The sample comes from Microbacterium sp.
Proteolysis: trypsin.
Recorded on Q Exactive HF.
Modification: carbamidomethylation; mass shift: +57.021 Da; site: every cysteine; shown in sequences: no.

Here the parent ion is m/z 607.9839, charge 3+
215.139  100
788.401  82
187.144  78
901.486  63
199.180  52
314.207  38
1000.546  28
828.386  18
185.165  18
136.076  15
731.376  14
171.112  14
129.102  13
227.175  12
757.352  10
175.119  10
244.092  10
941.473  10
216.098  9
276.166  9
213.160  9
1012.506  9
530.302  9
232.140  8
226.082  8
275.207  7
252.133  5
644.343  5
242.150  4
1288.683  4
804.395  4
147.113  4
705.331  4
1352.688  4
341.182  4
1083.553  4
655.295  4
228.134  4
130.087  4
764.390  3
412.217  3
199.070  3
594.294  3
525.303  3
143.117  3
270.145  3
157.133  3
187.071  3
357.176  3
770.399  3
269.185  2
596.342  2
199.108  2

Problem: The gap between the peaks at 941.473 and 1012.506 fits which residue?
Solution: gap=71.033; residue=alanine (A); residue mass=71.037

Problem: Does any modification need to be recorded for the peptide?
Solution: Yes - oxidation on M14.

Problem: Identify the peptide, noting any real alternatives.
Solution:
1) IINEPTAAALAYGM(ox)DKK (firm, 99%)

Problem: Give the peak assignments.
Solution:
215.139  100 ?
788.401  82 ?
187.144  78 ?
901.486  63 ?
199.180  52 a2
314.207  38 ?
1000.546  28 ?
828.386  18 y7
185.165  18 ?
136.076  15 imm. Y
731.376  14 ?
171.112  14 ?
129.102  13 y1-H2O
227.175  12 b2
757.352  10 y6
175.119  10 ?
244.092  10 ?
941.473  10 y8
216.098  9 ?
276.166  9 ?
213.160  9 ?
1012.506  9 y9
530.302  9 ?
232.140  8 ?
226.082  8 ?
275.207  7 y2
252.133  5 internal PTA-H2O
644.343  5 ?
242.150  4 ?
1288.683  4 y13-CH4SO
804.395  4 ?
147.113  4 y1
705.331  4 ?
1352.688  4 y13
341.182  4 internal PTAA
1083.553  4 y10
655.295  4 ?
228.134  4 ?
130.087  4 y1-NH3
764.390  3 y7-CH4SO
412.217  3 internal PTAAA
199.070  3 ?
594.294  3 y5
525.303  3 internal PTAAAL
143.117  3 ?
270.145  3 internal PTA
157.133  3 ?
187.071  3 ?
357.176  3 internal INE
770.399  3 ?
269.185  2 ?
596.342  2 ?
199.108  2 ?
Probable second peptide in the scan: TLVLGSNGQLGR/2 at m/z 607.85, with y1 175.119, b2 215.139, y2 232.140, b3 314.207, y5 530.302, y6 644.343, y7 731.376, y8 788.401, y9 901.486, y10 1000.546